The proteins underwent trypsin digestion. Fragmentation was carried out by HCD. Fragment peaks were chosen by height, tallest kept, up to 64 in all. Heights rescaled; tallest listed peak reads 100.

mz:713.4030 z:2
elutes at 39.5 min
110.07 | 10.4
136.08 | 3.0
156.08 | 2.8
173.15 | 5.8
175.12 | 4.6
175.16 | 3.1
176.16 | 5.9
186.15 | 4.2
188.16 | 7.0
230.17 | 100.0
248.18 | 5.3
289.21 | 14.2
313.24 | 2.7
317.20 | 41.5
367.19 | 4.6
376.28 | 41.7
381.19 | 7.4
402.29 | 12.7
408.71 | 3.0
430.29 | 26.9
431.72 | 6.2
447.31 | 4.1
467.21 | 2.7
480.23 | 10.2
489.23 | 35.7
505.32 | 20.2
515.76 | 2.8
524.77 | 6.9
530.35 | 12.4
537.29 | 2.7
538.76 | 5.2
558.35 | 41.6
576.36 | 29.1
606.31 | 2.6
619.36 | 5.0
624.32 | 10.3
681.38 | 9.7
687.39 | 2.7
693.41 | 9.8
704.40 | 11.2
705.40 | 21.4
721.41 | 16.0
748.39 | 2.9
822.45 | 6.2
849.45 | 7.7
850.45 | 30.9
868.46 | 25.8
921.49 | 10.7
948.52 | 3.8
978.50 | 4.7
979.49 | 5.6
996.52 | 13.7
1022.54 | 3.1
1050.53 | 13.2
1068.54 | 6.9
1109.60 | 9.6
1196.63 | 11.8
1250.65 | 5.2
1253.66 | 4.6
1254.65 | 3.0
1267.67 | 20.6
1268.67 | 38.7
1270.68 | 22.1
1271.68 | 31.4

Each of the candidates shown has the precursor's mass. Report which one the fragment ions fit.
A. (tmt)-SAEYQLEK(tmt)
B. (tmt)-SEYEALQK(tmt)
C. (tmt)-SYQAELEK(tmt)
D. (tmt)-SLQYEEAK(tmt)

Choice D ((tmt)-SLQYEEAK(tmt)). b and y ions matched to peaks: 6 for A, 4 for B, 6 for C and 14 for D.

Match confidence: firm
Fragment assignments:
m/z 136.08: imm(Y)
m/z 230.17: intact tag
m/z 289.21: a1+
m/z 317.20: b1+
m/z 376.28: y1+
m/z 402.29: a2+
m/z 430.29: b2+
m/z 447.31: y2+
m/z 530.35: a3+
m/z 558.35: b3+
m/z 576.36: y3+
m/z 687.39: y4-H2O+
m/z 693.41: a4+
m/z 704.40: prec-H2O++
m/z 705.40: y4+
m/z 721.41: b4+
m/z 822.45: a5+
m/z 850.45: b5+
m/z 868.46: y5+
m/z 979.49: b6+
m/z 996.52: y6+
m/z 1022.54: a7+
m/z 1050.53: b7+
m/z 1109.60: y7+